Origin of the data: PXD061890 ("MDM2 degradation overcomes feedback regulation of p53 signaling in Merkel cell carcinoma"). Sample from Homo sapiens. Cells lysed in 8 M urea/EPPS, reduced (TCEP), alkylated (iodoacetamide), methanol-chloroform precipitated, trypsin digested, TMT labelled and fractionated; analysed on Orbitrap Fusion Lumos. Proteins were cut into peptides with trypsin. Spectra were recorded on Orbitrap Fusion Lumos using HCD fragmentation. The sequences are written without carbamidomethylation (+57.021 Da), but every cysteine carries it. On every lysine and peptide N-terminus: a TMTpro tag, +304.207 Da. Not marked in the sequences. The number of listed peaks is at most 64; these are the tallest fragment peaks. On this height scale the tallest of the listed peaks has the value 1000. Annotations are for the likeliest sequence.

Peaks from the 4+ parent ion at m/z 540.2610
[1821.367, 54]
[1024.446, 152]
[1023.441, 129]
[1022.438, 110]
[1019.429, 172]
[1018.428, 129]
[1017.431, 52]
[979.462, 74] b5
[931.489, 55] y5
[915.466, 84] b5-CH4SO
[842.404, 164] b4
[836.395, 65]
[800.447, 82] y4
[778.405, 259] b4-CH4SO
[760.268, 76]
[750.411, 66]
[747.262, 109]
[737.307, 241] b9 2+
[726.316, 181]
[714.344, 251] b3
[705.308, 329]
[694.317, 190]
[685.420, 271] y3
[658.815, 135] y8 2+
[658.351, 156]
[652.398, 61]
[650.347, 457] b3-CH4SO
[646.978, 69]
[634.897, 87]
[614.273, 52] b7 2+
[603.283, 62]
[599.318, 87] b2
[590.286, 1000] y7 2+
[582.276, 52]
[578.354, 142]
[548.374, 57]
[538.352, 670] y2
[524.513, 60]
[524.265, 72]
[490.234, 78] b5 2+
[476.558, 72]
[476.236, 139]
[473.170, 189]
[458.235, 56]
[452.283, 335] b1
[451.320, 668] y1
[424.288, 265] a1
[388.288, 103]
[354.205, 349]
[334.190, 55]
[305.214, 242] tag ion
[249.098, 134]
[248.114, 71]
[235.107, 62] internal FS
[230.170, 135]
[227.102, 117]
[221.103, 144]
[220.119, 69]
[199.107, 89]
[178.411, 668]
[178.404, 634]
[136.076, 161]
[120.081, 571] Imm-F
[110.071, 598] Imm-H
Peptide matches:
  FM(+15.99)DQHPEMDFSK with a sodium ion in place of a proton (+21.982 Da) (unlocalised), probability 90%
Protein match: Nuclear migration protein nudC (NUDC, Q9Y266); Position in protein: 316-327; Species: Homo sapiens; Observed mass: 2157.015 Da